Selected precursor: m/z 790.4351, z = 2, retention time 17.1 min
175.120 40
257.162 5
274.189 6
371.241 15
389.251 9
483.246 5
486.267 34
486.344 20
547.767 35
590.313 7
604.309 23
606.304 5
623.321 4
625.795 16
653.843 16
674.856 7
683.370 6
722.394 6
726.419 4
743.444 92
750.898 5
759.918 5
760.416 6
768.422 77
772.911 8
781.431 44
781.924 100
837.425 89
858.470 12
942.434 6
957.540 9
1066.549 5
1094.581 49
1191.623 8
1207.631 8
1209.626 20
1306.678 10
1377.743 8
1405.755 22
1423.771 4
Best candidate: TLRDHVDQEIVVR (confidence 99%)
Mods: none
Chemical formula: C67H114N22O22
Bond coverage: 11 of 12
Protein: Nitrogen fixation protein NifU (DVU_0665, Q72EB3)
Residues whose order the peaks leave open: T1-L2
Ion assignments: 175.120 = y1 | 257.162 = y2-NH3 | 274.189 = y2 | 371.241 = b3 | 483.246 = b8++ | 486.267 = b4 | 486.344 = y4 | 547.767 = b9++ | 604.309 = b10++ | 606.304 = b5-NH3 | 623.321 = b5 | 653.843 = b11++ | 674.856 = y11-NH3++ | 683.370 = y11++ | 722.394 = b6 | 726.419 = y6-NH3 | 743.444 = y6 | 781.431 = prec-H2O++ | 781.924 = prec-NH3++ | 837.425 = b7 | 858.470 = y7 | 957.540 = y8 | 1191.623 = y10-H2O | 1209.626 = y10 | 1306.678 = b11 | 1405.755 = b12

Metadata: Species in the dataset: Nitratidesulfovibrio vulgaris str. Hildenborough and Methanococcus maripaludis S2. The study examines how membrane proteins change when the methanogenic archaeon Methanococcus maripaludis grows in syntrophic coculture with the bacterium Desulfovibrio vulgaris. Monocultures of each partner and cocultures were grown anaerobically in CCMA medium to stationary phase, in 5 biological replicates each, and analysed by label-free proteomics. Sample details: material: whole cells; medium: CCMA medium, anaerobic, 37 °C; time: stationary phase. Digestion enzyme: trypsin. Mass spectrometer Orbitrap Exploris 480, fragmentation HCD.